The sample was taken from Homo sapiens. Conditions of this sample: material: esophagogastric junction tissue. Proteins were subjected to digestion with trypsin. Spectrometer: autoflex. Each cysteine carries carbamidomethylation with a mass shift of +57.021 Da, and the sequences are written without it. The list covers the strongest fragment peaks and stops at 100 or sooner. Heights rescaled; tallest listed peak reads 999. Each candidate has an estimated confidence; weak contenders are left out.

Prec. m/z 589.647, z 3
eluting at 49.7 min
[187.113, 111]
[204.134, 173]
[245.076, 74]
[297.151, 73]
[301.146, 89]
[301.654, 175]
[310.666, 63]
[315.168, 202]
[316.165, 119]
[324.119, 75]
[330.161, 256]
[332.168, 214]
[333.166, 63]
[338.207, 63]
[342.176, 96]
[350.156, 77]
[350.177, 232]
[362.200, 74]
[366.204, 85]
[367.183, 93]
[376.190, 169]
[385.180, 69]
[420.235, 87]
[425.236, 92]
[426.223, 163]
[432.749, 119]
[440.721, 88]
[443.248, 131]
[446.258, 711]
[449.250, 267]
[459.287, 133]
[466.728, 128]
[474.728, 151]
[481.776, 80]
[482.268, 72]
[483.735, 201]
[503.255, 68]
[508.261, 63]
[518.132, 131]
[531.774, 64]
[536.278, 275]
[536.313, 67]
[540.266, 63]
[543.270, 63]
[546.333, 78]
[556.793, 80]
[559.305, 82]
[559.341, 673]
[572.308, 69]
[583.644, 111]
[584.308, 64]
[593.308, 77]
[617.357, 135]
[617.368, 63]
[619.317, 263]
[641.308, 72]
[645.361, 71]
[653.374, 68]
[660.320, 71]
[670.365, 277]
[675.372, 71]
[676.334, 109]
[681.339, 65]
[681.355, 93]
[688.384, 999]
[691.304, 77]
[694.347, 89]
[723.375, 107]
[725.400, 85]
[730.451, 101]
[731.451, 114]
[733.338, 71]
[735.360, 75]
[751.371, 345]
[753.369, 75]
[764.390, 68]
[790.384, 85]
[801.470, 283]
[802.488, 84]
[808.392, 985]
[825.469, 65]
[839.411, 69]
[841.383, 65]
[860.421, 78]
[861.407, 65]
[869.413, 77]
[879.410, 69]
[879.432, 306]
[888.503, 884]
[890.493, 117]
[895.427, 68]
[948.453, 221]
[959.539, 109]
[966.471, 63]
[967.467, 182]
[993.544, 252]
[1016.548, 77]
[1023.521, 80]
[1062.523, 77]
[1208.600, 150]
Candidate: (+26)-VSHVSTGGGASLELLEGK 0.85
PTMs: an acetaldehyde adduct on the N-terminus
Cleavages seen: 12 of 17
Measured neutral mass: 1765.919 Da
Identified fragments: 688.384 = y6, 808.392 = b9, 888.503 = y8, 446.258 = y4, 559.341 = y5, 751.371 = b8, 879.432 = b10, 801.470 = y7, 670.365 = y6-18, 536.278 = b5, 449.250 = b4, 619.317 = b6-18, 350.177 = b3, 948.453 = b11-18, 332.168 = b3-18, 315.168 = y3-18, 483.735 = b11(2+), 204.134 = y2, 376.190 = b8(2+), 474.728 = b11-18(2+), 1208.600 = b13, 443.248 = int. SLEL, 583.644 = precursor-18(3+), 676.334 = b7-18, 959.539 = y9, 723.375 = a8, 367.183 = b8-18(2+), 694.347 = b7, 790.384 = b9-18, 556.793 = y12-18(2+), 1016.548 = y10, 861.407 = b10-18, 966.471 = b11